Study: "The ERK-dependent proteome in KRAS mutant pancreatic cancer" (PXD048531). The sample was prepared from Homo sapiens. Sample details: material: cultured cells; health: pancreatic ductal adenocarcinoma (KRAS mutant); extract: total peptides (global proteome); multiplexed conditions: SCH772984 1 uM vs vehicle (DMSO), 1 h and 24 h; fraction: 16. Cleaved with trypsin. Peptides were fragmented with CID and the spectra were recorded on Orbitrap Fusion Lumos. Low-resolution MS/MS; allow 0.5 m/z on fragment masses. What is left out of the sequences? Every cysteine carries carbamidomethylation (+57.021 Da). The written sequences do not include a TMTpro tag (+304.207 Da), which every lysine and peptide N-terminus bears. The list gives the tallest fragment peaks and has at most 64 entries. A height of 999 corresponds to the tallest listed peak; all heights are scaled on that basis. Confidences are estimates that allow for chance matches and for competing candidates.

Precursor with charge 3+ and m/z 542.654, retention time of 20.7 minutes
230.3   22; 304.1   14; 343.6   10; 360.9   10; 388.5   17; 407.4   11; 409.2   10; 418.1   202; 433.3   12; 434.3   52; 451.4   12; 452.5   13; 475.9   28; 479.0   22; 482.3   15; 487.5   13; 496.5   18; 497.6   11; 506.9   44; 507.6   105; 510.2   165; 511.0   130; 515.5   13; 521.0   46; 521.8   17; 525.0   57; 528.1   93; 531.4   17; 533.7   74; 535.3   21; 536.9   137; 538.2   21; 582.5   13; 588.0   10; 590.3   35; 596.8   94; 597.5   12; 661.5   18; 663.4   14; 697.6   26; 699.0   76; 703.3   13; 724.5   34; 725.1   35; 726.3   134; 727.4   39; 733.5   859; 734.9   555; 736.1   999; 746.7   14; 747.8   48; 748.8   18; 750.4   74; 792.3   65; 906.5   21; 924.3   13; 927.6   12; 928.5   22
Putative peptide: ETQENIKR
Match confidence: 99%
Chemical formula: C57[13C]14H122N16[15N]4O22
Theoretical neutral mass: 1624.9394 Da
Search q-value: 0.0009
Source protein: Thimet oligopeptidase (THOP1, P52888)
Protein's organism: Homo sapiens
Residues the ladder does not order: Q3-E4
Fragment ions: y4^2 at 418.1; b1 at 434.3; b6^2 at 510.2; b2 at 535.3; parent-18^3 at 536.9; y2-17 at 590.3; y7^2 at 596.8; b7^2 at 726.3; b4 at 792.3; b5 at 906.5